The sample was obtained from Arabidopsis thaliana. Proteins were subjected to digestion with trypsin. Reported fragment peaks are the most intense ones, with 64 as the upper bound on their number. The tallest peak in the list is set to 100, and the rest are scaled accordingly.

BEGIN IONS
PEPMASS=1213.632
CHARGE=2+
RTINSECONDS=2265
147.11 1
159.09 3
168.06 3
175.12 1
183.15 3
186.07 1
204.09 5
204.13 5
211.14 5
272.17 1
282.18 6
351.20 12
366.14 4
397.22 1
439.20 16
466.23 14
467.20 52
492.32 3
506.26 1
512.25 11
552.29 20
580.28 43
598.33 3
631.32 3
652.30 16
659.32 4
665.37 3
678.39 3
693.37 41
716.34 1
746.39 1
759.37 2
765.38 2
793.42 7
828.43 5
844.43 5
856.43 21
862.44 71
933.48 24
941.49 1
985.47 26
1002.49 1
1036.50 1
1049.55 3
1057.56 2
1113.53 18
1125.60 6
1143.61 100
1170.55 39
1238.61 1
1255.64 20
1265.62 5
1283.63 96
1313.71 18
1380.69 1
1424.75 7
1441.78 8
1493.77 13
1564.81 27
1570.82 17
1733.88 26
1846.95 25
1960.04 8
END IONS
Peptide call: [-17.0265]-QAFHILYEQGIPLAPLWDFGK
Assignment confidence: 0.99
Modifications: cyclisation to pyroglutamate on the N-terminus
Elemental formula: C119H168N26O29
Cleavages seen: 17 of 20
Observed mass: 2425.249 Da
Fragment annotation: 147.11 y1; 159.09 W immonium; 183.15 internal IP-CO; 204.13 y2; 211.14 internal IP; 282.18 internal PLA; 351.20 y3; 397.22 internal PLW; 439.20 a4; 466.23 y4; 467.20 b4; 492.32 internal PLAPL; 512.25 internal PLWD; 552.29 a5; 580.28 b5; 652.30 y5; 659.32 internal PLWDF; 665.37 a6; 678.39 internal PLAPLW; 693.37 b6; 716.34 internal PLWDFG; 765.38 y6; 828.43 a7; 844.43 y7-H2O; 856.43 b7; 862.44 y7; 933.48 y8; 985.47 b8; 1113.53 b9; 1125.60 y10-H2O; 1143.61 y10; 1170.55 b10; 1255.64 a11; 1265.62 b11-H2O; 1283.63 b11; 1313.71 y12; 1380.69 b12; 1424.75 y13-NH3; 1441.78 y13; 1493.77 b13; 1564.81 b14; 1570.82 y14; 1733.88 y15; 1846.95 y16; 1960.04 y17